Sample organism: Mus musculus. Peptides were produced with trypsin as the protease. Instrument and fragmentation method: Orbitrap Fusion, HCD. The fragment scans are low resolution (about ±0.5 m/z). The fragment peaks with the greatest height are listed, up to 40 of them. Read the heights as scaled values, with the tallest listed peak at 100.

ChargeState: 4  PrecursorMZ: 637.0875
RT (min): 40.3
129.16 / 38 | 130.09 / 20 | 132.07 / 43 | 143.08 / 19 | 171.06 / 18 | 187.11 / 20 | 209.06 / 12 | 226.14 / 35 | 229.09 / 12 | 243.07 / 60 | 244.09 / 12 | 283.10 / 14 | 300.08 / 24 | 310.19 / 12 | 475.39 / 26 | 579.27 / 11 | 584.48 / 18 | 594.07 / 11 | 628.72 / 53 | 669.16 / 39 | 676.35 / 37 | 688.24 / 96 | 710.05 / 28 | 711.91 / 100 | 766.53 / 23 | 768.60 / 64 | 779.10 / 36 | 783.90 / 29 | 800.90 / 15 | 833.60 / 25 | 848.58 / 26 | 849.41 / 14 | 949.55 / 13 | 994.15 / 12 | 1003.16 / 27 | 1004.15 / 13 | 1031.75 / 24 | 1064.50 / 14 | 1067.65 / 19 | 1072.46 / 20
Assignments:
579.27,y4
676.35,y5 +P
848.58,y7 +TA
949.55,y8 +T
475.39,y8++
1064.50,y9 +D
783.90,y14++
833.60,y15++ +V
1003.16,y18++ +PEL
669.16,y18+++
1031.75,y19++ +G
688.24,y19+++
711.91,y20+++ +A
768.60,y22+++ +GL
243.07,b2 +NQ
300.08,b3 +G
129.16,y1-H2O
994.15,y18-H2O++
226.14,b2-NH3
283.10,b3-NH3
Proposed peptide: NQGLAGPELVKDTGTDTTAPRYLK (prob. 0.99)
Mods: none
Error: +1.0 ppm
Intensity explained: 63%
Bonds covered: 12 of 23
Taxon: Mus musculus
Observed mass: 2544.321 Da
Order taken from the database: N1-Q2, P7-L9, K11-T15, T18-A19, R21-K24